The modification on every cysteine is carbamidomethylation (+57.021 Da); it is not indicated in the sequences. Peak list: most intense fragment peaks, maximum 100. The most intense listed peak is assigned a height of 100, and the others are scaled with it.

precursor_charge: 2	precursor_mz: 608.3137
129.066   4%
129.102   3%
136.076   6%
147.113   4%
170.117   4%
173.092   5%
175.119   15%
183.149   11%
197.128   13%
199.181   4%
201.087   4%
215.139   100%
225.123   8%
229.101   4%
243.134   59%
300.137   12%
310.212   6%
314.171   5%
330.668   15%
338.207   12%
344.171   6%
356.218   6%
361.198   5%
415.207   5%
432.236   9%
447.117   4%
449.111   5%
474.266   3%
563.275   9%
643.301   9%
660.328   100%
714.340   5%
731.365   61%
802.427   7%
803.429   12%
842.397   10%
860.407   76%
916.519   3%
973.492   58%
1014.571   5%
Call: EIIEAPMAWR
Probability: 0.99
Formula: C55H86N14O15S
Calculated monoisotopic mass: 1214.6118 Da
Intensity explained: 86%
Cleavages seen: 8 of 9
Precursor neutral mass: 1214.613 Da
Order not shown by the fragments: E1-I2
Peak annotations: 173.092 (int EA-28), 175.119 (y1), 201.087 (int EA), 215.139 (a2), 225.123 (b2-18), 229.101 (int PM), 243.134 (b2), 300.137 (int APM), 314.171 (int IEA), 330.668 (y5(2+)), 338.207 (b3-18), 344.171 (y2-17), 356.218 (b3), 361.198 (y2), 415.207 (y3-17), 432.236 (y3), 563.275 (y4), 643.301 (y5-17), 660.328 (y5), 714.340 (y6-17), 731.365 (y6), 842.397 (y7-18), 860.407 (y7), 973.492 (y8)

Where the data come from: Organism(s): Homo sapiens. Recorded for this sample: clinical group: histologically normal; time: adult; material: pancreas; extract: basic reversed-phase peptide fractionation; method: basic reversed-phase fractionation, LTQ Orbitrap Elite; fraction: 11. MS/MS fragmentation: HCD.